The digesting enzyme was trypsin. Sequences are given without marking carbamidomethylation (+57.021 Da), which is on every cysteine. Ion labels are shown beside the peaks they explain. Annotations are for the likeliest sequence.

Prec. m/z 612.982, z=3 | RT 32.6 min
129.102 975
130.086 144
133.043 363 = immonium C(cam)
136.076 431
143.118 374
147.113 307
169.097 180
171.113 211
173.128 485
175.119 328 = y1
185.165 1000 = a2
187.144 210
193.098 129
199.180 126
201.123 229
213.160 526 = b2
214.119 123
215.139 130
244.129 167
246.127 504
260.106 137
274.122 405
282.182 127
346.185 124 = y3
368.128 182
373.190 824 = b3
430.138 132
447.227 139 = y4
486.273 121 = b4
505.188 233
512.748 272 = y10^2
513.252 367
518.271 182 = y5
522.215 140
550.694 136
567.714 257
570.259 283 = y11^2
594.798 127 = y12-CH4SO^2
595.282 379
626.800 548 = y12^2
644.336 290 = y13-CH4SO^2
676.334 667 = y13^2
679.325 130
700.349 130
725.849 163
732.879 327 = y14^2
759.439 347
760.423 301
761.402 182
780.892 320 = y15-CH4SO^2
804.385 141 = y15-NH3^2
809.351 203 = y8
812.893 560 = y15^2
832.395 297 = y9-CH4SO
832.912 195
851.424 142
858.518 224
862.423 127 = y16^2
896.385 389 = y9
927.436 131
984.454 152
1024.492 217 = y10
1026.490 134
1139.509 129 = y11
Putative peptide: IVCLVLDKSGSM[Oxidation]ATGNR (prob. 0.99)
Mods: oxidation on M12
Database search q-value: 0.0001